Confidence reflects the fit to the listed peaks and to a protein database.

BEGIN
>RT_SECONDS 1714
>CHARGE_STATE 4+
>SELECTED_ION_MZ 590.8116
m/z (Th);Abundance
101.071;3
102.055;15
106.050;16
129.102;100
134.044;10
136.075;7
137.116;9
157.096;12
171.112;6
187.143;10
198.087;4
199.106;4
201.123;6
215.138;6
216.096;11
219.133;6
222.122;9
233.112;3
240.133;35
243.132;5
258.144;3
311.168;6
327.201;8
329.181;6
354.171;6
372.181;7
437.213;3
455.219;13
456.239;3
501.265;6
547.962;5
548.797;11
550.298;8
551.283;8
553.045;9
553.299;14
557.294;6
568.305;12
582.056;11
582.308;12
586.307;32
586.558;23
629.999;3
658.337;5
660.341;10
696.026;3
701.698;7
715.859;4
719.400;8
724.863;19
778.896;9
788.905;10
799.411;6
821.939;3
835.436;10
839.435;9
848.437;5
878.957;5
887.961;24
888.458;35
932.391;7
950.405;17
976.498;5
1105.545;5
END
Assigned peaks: 106.050 y1 +S, 219.133 y2 +I, 719.400 y6, 848.437 y7 +E, 976.498 y8 +Q, 1105.545 y9 +E, 660.341 y11²⁺ +TI, 724.863 y12²⁺ +E, 788.905 y13²⁺ +K, 839.435 y14²⁺ +T, 887.961 y15²⁺ +P, 629.999 y16³⁺ +L, 701.698 y18³⁺ +NT, 258.144 b2 +EK, 372.181 b3 +N, 201.123 y2-H2O, 715.859 y12-H2O²⁺, 878.957 y15-H2O²⁺, 240.133 b2-H2O, 354.171 b3-H2O, 455.219 b4-H2O, 568.305 b5-H2O, 102.055 a1, 586.307 precursor-H2O⁴⁺, 586.558 precursor-NH3⁴⁺, 171.112 int(PT-CO), 187.143 int(TL-CO), 198.087 int(NT-H2O), 199.106 int(PT), 215.138 int(TL), 216.096 int(NT), 243.132 int(IE), 311.168 int(NTL-H2O), 327.201 int(PTK), 329.181 int(NTL), 557.294 int(PTKET), 101.071 immonium Q, 888.458 y15²⁺ isotope
What it could be:
1. EKNTLPTKETIEQEKRSEIS [0.99]
Modifications: none
Elemental formula: C99H170N28O38
Calculated monoisotopic mass: 2359.2231 Da
Matched intensity: 57%
Bonds covered: 14 of 19
Protein: Thymosin beta-10 (TMSB10, P63313)
Neutral mass: 2359.217 Da

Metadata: The sample was obtained from Homo sapiens. The sample: material: cell lysate; method: SILAC, Q Exactive; silac pair: MCF-10A vs MCF-7. Precursor fragmentation: HCD.